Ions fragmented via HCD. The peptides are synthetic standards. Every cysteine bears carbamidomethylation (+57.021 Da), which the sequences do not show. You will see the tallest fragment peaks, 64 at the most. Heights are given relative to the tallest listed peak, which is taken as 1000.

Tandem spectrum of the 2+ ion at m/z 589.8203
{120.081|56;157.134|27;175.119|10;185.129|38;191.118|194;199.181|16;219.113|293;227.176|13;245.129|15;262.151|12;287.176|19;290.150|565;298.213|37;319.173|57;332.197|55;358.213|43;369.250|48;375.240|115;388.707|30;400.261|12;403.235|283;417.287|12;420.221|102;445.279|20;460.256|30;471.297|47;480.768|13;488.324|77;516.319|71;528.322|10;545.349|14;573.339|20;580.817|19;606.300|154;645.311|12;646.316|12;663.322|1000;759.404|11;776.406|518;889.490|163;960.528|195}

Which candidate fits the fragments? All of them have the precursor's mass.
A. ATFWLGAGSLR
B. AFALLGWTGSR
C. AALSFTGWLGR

Choice B, AFALLGWTGSR. Matched ions (b and y): 2 for A, 16 for B and 1 for C.

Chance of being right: 0.99
Identified fragments: [(120.081, "immonium F"), (157.134, "AL-CO internal"), (175.119, "y1"), (185.129, "AL internal"), (191.118, "a2"), (199.181, "LL-CO internal"), (219.113, "b2"), (227.176, "LL internal"), (262.151, "y2"), (290.150, "b3"), (298.213, "ALL internal"), (319.173, "y3"), (332.197, "FAL internal"), (375.240, "a4"), (388.707, "y7²⁺"), (403.235, "b4"), (420.221, "y4"), (445.279, "FALL internal"), (480.768, "y9²⁺"), (488.324, "a5"), (516.319, "b5"), (545.349, "a6"), (573.339, "b6"), (580.817, "precursor-H2O²⁺"), (606.300, "y5"), (645.311, "y6-H2O"), (663.322, "y6"), (776.406, "y7"), (889.490, "y8"), (960.528, "y9")]